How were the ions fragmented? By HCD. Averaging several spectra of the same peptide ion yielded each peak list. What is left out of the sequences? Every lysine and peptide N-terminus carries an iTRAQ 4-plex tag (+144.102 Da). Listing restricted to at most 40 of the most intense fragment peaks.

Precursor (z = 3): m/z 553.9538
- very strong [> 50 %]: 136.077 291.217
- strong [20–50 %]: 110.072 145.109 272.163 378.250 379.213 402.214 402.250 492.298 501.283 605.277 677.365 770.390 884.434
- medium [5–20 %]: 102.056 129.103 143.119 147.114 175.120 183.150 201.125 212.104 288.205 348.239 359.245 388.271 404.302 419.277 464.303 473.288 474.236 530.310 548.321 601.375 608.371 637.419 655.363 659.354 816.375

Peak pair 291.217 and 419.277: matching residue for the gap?
The separation is 128.060, consistent with glutamine (Q) at residue mass 128.059.

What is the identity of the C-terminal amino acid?
Lysine, symbol K.

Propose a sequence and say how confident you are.
* SFIYDNVEEQK (confidence 99%)

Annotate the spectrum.
291.217 (y1), 419.277 (y2), 548.321 (y3), 677.365 (y4), 379.213 (b2), 492.298 (b3), 655.363 (b4), 770.390 (b5), 884.434 (b6), 402.250 (y2-17), 530.310 (y3-18), 659.354 (y4-18), 464.303 (a3), 102.056 (Imm-E), 136.077 (Imm-Y), 145.109 (tag ion)

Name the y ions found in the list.
y1, y2, y3 and y4.

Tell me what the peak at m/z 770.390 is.
The ion b5 gives the peak at m/z 770.390; it corresponds to the first 5 residues (SFIYD), charge 1+.